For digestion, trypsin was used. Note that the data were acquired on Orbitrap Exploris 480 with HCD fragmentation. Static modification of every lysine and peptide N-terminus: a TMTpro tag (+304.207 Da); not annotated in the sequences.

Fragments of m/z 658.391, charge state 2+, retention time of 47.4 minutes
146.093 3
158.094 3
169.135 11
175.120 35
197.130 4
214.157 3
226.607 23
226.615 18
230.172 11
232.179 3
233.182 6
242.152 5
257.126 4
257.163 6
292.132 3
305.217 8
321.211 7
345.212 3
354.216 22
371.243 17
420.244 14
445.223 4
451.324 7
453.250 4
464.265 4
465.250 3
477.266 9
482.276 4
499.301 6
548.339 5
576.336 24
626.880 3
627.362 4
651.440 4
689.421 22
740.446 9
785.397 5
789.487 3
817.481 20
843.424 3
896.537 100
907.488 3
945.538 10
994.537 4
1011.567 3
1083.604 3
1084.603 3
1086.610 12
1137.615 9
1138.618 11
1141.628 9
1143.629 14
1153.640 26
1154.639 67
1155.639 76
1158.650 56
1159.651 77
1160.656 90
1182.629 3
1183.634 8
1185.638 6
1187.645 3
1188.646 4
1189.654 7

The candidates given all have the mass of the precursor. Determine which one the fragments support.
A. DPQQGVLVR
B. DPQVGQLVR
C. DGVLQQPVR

C
Match counts for b and y ions: 3 for A, 3 for B and 12 for C.

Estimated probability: 99%
Annotation:
m/z 158.09: y1-NH3
m/z 175.12: y1
m/z 257.16: y2-NH3
m/z 305.22: cleaved tag
m/z 354.22: y3-NH3
m/z 371.24: y3
m/z 420.24: b1
m/z 453.25: internal QQPV
m/z 477.27: b2
m/z 482.28: y4-NH3
m/z 499.30: y4
m/z 548.34: a3
m/z 576.34: b3
m/z 627.36: y5
m/z 689.42: b4
m/z 740.45: y6
m/z 789.49: a5
m/z 817.48: b5
m/z 896.54: y8
m/z 945.54: b6